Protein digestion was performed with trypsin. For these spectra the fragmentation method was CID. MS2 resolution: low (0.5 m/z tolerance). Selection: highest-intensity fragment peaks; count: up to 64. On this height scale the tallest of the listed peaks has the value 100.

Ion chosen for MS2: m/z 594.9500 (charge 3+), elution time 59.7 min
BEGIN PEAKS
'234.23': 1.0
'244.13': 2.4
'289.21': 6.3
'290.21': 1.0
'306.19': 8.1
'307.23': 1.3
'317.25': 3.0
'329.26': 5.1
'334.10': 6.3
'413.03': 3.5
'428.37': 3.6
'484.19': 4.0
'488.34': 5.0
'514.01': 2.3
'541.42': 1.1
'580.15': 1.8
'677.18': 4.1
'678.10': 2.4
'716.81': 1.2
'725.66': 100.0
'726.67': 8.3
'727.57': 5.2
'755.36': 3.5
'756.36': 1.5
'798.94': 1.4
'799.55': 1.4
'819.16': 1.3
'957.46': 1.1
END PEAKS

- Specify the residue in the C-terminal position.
  Lysine (K)

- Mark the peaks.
  244.13 y2, 306.19 a2, 334.10 b2, 484.19 y12^3, 488.34 b4, 677.18 y11^2, 725.66 y12^2

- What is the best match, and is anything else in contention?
  WFPGYSYGFDRYPK
Probability correct: 99%